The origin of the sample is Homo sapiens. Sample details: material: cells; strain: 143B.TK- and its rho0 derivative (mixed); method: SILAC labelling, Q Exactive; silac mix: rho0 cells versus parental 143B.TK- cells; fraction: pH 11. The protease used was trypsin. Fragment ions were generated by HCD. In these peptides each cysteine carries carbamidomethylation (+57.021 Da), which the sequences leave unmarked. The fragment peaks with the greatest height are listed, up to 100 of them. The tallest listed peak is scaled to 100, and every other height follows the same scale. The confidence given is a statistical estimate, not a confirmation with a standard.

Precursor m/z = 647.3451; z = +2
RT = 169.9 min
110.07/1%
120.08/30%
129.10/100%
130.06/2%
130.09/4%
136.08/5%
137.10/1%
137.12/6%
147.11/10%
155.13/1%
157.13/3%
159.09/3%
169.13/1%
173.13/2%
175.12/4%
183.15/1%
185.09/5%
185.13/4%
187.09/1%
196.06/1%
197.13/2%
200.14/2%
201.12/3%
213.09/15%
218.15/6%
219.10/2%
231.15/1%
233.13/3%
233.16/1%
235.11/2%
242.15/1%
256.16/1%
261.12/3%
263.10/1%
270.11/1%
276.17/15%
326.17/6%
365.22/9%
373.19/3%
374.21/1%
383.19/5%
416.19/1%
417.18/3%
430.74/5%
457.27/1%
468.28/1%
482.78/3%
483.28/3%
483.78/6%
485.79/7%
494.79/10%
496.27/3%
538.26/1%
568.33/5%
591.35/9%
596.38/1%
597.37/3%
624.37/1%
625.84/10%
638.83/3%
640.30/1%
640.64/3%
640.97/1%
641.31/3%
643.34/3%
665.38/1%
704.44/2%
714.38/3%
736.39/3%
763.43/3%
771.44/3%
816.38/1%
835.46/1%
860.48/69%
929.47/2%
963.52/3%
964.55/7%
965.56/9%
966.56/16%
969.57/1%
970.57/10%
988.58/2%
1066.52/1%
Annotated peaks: {"147.11": "y(1) +K", "218.15": "y(2) +A", "365.22": "y(3) +F", "763.43": "y(7)", "860.48": "y(8) +P", "430.74": "y(8)(2+)", "988.58": "y(9) +K", "494.79": "y(9)(2+)", "568.33": "y(10)(2+) +F", "816.38": "b(7)", "929.47": "b(8) +I", "129.10": "y(1)-H2O", "130.09": "y(1)-NH3", "200.14": "y(2)-H2O", "201.12": "y(2)-NH3", "970.57": "y(9)-H2O", "485.79": "y(9)-H2O(2+)", "416.19": "b(3)-H2O", "417.18": "b(3)-NH3", "638.83": "precursor-NH3(2+)", "270.11": "internal PGD", "383.19": "internal PGDL", "496.27": "internal PGDLI", "643.34": "internal PGDLIF", "120.08": "Imm-F"}
Sequence: [+43.0058]-DFKPGDLIFAK, probability 99%
PTMs: carbamylation on the N-terminus
Mass error: -0.6 ppm
Backbone bonds with an ion: 8 of 10
Protein: PC4 and SFRS1-interacting protein (PSIP1, O75475)
Organism: Homo sapiens
Neutral mass: 1292.676 Da
Order not shown by the fragments: G5-L7